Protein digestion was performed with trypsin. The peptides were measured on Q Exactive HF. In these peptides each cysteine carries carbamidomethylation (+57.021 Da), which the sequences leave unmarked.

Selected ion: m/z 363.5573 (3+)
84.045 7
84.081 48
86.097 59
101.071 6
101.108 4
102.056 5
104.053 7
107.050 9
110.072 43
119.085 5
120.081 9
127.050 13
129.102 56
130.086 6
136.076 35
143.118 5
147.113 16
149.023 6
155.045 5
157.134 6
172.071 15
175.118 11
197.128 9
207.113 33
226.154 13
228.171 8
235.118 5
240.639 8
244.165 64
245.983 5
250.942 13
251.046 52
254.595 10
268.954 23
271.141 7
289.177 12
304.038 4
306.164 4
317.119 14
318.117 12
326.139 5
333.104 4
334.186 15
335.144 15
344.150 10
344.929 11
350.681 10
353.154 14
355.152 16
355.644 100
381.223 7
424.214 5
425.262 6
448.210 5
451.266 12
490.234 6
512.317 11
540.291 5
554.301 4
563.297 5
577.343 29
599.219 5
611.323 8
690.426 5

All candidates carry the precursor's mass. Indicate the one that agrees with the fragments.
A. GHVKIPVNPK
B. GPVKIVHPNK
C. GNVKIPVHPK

C
Matched b and y ions stand at 2 for A, 1 for B and 9 for C.

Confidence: 99%
Ions assigned: Imm-K-NH3 (84.081); Imm-L/I (86.097); Imm-K (101.108); Imm-H (110.072); y_1-H2O (129.102); y_1-NH3 (130.086); y_1 (147.113); b_2-NH3 (155.045); b_2 (172.071); y_2-H2O (226.154); y_2 (244.165); b_3 (271.141); y_5(2+) (289.177); internal-PVH (334.186); y_3 (381.223); b_5 (512.317); y_5 (577.343); y_6 (690.426)